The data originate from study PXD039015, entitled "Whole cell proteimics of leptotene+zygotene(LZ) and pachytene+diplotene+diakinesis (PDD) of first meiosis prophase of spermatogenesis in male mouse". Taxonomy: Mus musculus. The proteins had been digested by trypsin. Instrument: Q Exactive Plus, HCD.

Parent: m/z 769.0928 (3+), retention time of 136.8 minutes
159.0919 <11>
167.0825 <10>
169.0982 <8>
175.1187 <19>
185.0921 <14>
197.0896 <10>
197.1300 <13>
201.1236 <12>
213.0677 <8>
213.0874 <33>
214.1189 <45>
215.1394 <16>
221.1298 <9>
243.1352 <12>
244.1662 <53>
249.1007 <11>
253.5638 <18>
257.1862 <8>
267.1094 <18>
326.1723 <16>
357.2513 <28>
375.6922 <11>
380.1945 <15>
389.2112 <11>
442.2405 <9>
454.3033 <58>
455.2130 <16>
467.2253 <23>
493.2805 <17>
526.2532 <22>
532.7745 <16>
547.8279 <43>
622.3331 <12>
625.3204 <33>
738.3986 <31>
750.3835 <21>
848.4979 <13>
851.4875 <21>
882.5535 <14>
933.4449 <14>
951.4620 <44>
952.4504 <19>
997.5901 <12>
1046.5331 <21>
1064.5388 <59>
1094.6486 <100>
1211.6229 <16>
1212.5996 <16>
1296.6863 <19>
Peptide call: EHLLEQSNLFPDLEAVILPK (high)
Formula: C106H169N25O32
Monoisotopic mass: 2304.2365 Da
Mass error: +8.7 ppm
Matched intensity: 63%
Bonds covered: 10 of 19
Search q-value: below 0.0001
Organism: Mus musculus
Observed mass: 2304.257 Da
Order not shown by the fragments: E1-H2, E5-Q6, S7-N8, D12-I17, P19-K20
Annotation:
mz,ion
185.0921,internal PD-CO
213.0874,internal PD
215.1394,internal LE-CO
243.1352,internal LE
244.1662,y_2
249.1007,b_2-H2O
267.1094,b_2
326.1723,internal PDL
357.2513,y_3
375.6922,b_6^2
380.1945,b_3
455.2130,internal PDLE
467.2253,b_8-H2O^2
493.2805,b_4
526.2532,internal PDLEA
532.7745,b_9^2
547.8279,y_10^2
625.3204,internal PDLEAV
750.3835,b_6
933.4449,b_8-H2O
951.4620,b_8
997.5901,y_9
1046.5331,b_9-H2O
1064.5388,b_9
1094.6486,y_10
1211.6229,b_10